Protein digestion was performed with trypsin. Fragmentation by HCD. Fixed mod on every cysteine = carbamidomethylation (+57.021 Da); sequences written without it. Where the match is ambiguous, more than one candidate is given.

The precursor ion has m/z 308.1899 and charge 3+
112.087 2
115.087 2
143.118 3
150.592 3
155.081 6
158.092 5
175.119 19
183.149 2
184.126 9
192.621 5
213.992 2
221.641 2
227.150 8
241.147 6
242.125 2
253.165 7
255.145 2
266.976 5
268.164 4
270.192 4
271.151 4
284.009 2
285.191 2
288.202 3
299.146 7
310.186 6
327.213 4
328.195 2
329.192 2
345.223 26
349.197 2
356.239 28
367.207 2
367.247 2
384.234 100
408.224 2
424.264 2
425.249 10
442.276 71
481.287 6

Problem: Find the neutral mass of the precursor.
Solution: Result 921.548 Da; calc: (m/z − 1.00728) × 3.

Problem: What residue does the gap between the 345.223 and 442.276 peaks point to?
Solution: Here the gap is 97.053, a match for proline (P) with its residue mass of 97.053.

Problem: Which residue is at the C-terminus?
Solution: Arginine, symbol R.

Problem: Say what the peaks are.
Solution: 175.119 [y1] | 288.202 [y2] | 345.223 [y3] | 442.276 [y4] | 221.641 [y4++] | 271.151 [b2] | 384.234 [b3] | 192.621 [b3++] | 481.287 [b4] | 241.147 [b4++] | 158.092 [y1-NH3] | 270.192 [y2-H2O] | 327.213 [y3-H2O] | 328.195 [y3-NH3] | 424.264 [y4-H2O] | 425.249 [y4-NH3] | 367.207 [b3-NH3] | 356.239 [a3] | 155.081 [internal PG] | 268.164 [internal PGI] | 112.087 [imm. R-NH3]

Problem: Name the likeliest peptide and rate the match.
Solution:
* RNLPPGIR: 99%

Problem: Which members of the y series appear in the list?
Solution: y1, y2, y3 and y4.

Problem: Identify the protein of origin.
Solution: Midasin (MDN1, Q9NU22), residues 892 to 899.

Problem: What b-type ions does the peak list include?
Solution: b2, b3 and b4.